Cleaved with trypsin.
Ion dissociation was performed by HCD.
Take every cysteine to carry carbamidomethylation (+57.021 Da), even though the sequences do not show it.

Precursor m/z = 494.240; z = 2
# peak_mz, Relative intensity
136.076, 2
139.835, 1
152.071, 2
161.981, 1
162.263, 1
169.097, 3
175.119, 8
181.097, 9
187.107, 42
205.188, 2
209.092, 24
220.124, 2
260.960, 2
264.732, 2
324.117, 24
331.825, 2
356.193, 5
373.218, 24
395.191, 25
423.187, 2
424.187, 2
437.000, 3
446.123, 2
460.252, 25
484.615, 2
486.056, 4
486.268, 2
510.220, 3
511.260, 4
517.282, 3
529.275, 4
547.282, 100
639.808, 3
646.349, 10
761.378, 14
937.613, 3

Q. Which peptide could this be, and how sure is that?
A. EPDVSSPTR - 0.99

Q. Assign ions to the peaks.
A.
int. VS-H2O 169.10
y1 175.12
int. VS 187.11
b2-H2O 209.09
b3-H2O 324.12
y3-NH3 356.19
y3 373.22
b4-H2O 423.19
y4 460.25
b5-H2O 510.22
y5-H2O 529.28
y5 547.28
y6 646.35
y7 761.38

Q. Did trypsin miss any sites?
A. No missed sites.

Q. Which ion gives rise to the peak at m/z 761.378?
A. mz=761.378; ion=y7; description=the last 7 residues (DVSSPTR), charge 1+